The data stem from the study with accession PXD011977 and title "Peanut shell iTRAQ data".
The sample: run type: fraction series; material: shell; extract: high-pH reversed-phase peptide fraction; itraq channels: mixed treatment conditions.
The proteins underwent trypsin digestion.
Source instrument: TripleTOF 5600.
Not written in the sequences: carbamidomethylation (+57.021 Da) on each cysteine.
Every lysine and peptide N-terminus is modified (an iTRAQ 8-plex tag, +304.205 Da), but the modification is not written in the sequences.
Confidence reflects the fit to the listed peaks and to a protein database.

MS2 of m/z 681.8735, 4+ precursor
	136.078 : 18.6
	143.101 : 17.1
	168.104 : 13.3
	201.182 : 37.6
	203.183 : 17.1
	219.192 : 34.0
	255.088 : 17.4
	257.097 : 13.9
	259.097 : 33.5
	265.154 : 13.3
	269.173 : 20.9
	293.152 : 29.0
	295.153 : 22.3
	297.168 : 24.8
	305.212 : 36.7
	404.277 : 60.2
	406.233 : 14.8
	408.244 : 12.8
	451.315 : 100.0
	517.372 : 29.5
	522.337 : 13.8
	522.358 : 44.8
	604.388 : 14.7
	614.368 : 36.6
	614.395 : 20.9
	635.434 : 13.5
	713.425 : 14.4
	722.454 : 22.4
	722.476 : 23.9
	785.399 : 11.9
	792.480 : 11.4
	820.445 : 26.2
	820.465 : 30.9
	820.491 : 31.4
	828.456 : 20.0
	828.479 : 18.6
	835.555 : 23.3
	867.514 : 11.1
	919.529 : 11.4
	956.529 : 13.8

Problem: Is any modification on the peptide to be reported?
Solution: No, nothing to report.

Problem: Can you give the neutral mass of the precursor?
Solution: That works out to 2723.465 Da: (m/z − 1.00728) × 4.

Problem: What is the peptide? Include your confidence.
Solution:
#1 VLSSEVNDVDATQQVLSLAK 99%

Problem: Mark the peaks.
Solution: 451.315 [y1]; 404.277 [b1]; 522.358 [y2]; 305.212 [whole tag]; 820.465 [b5]; 517.372 [b2]; 722.476 [y4]; 835.555 [y5]; 604.388 [b3]; 635.434 [y3]; 919.529 [b6]

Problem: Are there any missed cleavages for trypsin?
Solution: It has none.